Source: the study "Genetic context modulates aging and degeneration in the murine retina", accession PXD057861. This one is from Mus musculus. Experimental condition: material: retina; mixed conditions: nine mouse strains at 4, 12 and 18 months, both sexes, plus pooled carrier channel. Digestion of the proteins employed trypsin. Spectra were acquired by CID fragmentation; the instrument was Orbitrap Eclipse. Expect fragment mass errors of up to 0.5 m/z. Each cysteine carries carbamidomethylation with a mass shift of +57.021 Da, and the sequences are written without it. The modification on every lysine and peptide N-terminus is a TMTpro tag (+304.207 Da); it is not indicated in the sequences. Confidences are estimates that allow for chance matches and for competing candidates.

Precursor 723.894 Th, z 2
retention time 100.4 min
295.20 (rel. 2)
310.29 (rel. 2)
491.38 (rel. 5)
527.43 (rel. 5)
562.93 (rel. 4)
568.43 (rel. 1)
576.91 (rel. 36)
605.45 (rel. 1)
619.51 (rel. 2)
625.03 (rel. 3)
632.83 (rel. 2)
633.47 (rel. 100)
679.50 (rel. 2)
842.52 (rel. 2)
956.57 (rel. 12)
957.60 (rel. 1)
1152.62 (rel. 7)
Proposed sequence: SSSIYNPVIY
Reliability: 90%
Modified residues: only the fixed ones; Matched intensity: 17%; Cleavages seen: 4 of 9; Taxon: Mus musculus; Measured neutral mass: 1445.773 Da; Peptide ends: one end was not made by the enzyme; Order not fixed by the main ion series: S1-I4, P7-V8, I9-Y10
Interpreted peaks:
- y2, 295.20
- y4, 491.38
- b4, 679.50
- b5, 842.52
- b6, 956.57
- b6 iso1, 957.60
- b8, 1152.62